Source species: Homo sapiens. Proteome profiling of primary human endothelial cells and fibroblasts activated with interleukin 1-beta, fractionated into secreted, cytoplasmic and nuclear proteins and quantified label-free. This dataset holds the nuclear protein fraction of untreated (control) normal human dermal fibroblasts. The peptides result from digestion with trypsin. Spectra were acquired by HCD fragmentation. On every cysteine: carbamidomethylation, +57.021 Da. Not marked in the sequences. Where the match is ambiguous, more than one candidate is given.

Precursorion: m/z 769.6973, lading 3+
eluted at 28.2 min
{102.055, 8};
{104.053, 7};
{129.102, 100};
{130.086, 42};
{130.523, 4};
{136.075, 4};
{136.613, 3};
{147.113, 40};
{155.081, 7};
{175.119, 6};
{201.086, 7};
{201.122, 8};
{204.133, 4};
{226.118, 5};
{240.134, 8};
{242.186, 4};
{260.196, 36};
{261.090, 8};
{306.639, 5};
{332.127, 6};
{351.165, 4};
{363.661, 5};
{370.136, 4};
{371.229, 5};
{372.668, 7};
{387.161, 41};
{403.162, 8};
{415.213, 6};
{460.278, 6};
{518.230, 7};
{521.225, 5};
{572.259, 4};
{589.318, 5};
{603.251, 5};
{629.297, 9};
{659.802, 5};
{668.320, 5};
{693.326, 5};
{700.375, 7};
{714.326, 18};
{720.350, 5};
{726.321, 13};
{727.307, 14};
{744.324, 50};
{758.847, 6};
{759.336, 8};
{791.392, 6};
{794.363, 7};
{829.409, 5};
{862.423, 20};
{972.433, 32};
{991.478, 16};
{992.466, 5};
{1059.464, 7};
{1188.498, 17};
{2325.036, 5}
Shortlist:
  RDDNKDIDSEKEAAMEAEIK	secure, 99%
Modifications: none | Monoisotopic mass: 2306.0696 Da | Explained intensity: 84% | Source protein: Transcription elongation regulator 1 (TCERG1, O14776) | Order not fixed by the main ion series: R1-D3, N4-K5, I7-D8, A17-E18
Peak annotations: 129.102 = y1-H2O | 744.324 = b6 | 130.086 = y1-NH3 | 387.161 = b3 | 147.113 = y1 | 260.196 = y2 | 972.433 = b8 | 862.423 = y8 | 714.326 = b12-H2O 2+ | 1188.498 = b10 | 991.478 = y9 | 727.307 = b6-NH3 | 726.321 = b6-H2O | 629.297 = b5 | 102.055 = E immonium | 403.162 = internal EAAM | 261.090 = internal ME | 201.086 = internal EA | 104.053 = M immonium | 1059.464 = b9 | 794.363 = b14 2+ | 372.668 = b6 2+ | 332.127 = internal AME | 791.392 = y7 | 758.847 = b13 2+ | 460.278 = y4 | 363.661 = b6-H2O 2+ | 720.350 = y6 | 589.318 = y5 | 659.802 = y12-NH3 2+ | 306.639 = b5-NH3 2+ | 521.225 = b9-H2O 2+ | 371.229 = y3-H2O | 668.320 = y12 2+ | 242.186 = y2-H2O | 370.136 = b3-NH3